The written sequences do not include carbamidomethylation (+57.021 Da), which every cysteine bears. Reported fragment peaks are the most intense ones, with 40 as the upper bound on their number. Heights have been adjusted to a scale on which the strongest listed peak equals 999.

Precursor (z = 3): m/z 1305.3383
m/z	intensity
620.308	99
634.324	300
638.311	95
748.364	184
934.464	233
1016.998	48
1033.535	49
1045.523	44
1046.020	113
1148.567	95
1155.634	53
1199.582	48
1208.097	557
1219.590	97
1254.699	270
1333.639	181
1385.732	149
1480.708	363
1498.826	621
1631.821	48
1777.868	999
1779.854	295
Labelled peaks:
634.324,y6
748.364,y7 +N
934.464,y9 +SV
1033.535,y10 +V
1148.567,y11 +D
1219.590,y12 +A
1333.639,y13 +N
1480.708,y14 +F
1777.868,y17 +PTV
1016.998,y20^2 +PGT
1045.523,y21^2 +G
1208.097,y24^2 +PLD
1155.634,b11
1254.699,b12 +V
1385.732,b13 +M
1498.826,b14 +L
1199.582,y24-17^2
1631.821,b32-17^2
1046.020,y21^2+i
Putative IDs:
1. ANKLQDTALSLVMLPLDGPGTPTVFNADVSVNPASTMK picked at isotope +1 (90%)
Modifications: none
Molecular formula: C171H282N44O56S2
Calculated monoisotopic mass: 3912.0013 Da
Bonds covered: 15 of 37
Observed mass: 3912.993 Da (M+1 peak)
Stretches of unproven order: A1-L11, P15-D17, P19-T21, P22-V24, S30-V31, P33-K38

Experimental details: In terms of species, the sample is from Pseudomonas putida KT2440. The sample: strain: PaW85 (KT2440 isogenic); material: whole cells; genotype: rluA deletion; medium: M9 glucose + casamino acids; time: mid-log phase. The proteins were cleaved with trypsin. Run on LTQ Orbitrap XL.